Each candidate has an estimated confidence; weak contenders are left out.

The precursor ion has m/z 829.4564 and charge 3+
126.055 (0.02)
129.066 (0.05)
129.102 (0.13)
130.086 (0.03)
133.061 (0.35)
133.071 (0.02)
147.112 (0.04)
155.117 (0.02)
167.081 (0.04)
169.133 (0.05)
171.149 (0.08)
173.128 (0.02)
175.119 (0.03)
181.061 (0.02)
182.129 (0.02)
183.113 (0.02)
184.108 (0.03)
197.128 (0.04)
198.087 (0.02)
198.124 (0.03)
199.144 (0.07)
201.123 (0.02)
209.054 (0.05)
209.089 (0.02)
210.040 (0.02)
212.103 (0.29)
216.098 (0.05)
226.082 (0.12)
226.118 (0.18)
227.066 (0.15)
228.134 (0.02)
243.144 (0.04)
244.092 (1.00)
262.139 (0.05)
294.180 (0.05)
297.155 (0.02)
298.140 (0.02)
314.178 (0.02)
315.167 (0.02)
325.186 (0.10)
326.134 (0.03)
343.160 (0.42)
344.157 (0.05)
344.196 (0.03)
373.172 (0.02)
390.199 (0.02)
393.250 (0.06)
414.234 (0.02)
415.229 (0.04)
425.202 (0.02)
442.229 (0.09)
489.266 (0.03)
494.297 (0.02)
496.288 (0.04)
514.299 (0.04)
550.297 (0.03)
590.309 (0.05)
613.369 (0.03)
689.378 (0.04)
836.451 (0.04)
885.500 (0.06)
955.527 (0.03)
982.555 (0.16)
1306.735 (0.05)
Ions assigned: y1 = 147.112; y2 = 262.139; y3 = 390.199; y4 = 489.266; y5 = 590.309; y6 = 689.378; y8 = 885.500; y9 = 982.555; y12 = 1306.735; b2 = 244.092; b3 = 343.160; b4 = 442.229; b9 = 955.527; y1-H2O = 129.102; y1-NH3 = 130.086; y3-NH3 = 373.172; b2-H2O = 226.082; b2-NH3 = 227.066; b3-NH3 = 326.134; b4-NH3 = 425.202; a2 = 216.098; a3 = 315.167; a4 = 414.234; int(PV-CO) = 169.133; int(VV-CO) = 171.149; int(VT-CO) = 173.128; int(VT-H2O) = 183.113; int(PN-CO) = 184.108; int(PV) = 197.128; int(PQ-CO) = 198.124; int(VV) = 199.144; int(VT) = 201.123; int(PN) = 212.103; int(PQ) = 226.118; int(QV) = 228.134; int(NK) = 243.144; int(PPV) = 294.180; int(APQ) = 297.155; int(PNL) = 325.186; int(PPVV) = 393.250; int(TNKA) = 415.229; int(PPVVT) = 494.297; int(PQPNL) = 550.297
Peptide call: DQVVVTNKAPQPNLPPVVTVQDK
Match confidence: 99%
PTMs: none
Molecular formula: C110H184N30O35
Mass error: -2.7 ppm
Cleavages seen: 13 of 22
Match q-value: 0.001
Precursor neutral mass: 2485.347 Da
Stretches of unproven order: D1-Q2, V5-A9, P10-Q11, P12-L14, P16-V17

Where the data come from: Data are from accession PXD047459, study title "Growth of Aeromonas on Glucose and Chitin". Species listed for the study: Aeromonas bestiarum and Aeromonas rivuli. Recorded for this sample: strain: DSM 13956; material: culture supernatant (secretome); medium: M9 minimal medium with amorphous chitin 0.5 g/L. The peptides come from proteins digested with trypsin. Setup: Q Exactive HF, HCD.